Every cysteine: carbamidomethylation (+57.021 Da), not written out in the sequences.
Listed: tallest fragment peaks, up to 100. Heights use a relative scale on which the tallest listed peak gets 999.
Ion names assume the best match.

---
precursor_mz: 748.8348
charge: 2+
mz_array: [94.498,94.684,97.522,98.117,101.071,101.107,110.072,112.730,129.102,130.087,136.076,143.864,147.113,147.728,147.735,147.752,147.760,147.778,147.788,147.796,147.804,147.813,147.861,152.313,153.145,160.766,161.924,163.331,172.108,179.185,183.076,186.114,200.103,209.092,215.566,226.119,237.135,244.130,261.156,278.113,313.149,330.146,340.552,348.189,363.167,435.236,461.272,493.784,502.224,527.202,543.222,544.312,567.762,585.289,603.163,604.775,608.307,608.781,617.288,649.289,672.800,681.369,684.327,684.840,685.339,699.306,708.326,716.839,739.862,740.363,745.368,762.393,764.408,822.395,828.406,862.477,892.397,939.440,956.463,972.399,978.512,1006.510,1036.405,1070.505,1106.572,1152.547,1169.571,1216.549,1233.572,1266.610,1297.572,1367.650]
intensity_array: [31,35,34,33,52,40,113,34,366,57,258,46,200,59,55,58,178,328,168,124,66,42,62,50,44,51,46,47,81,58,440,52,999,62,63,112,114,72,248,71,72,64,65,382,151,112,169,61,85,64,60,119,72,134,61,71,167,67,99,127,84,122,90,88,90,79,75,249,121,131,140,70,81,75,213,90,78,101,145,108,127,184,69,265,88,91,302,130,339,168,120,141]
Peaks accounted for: 147.113 y1 | 261.156 y2 | 348.189 y3 | 461.272 y4 | 608.307 y5 | 745.368 y6 | 892.397 y7 | 567.762 y9^2 | 1297.572 y10 | 649.289 y10^2 | 200.103 b2 | 363.167 b3 | 1036.405 b8 | 129.102 y1-H2O | 130.087 y1-NH3 | 244.130 y2-NH3 | 544.312 y5-CH4SO | 681.369 y6-CH4SO | 828.406 y7-CH4SO | 956.463 y8-CH4SO | 502.224 y8-NH3^2 | 1070.505 y9-CH4SO | 1233.572 y10-CH4SO | 617.288 y10-CH4SO^2 | 183.076 b2-NH3 | 972.399 b8-CH4SO | 172.108 a2 | 716.839 prec-CH4SO^2 | 527.202 int. NQM[+15.9949]H | 101.071 imm(Q) | 101.107 imm(K) | 110.072 imm(H) | 136.076 imm(Y)
Best hit: AQYNQM[+15.9949]HM[+15.9949]LSNK - secure
PTMs: oxidation on M6 and oxidation on M8 | Elemental formula: C61H97N19O21S2 | Calculated monoisotopic mass: 1495.6548 Da | Error: +0.2 ppm | Backbone bonds with an ion: 9 of 11 | Neutral mass: 1495.655 Da | Stretches of unproven order: A1-Q2, N4-Q5

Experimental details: The biological source of the sample is Borreliella burgdorferi.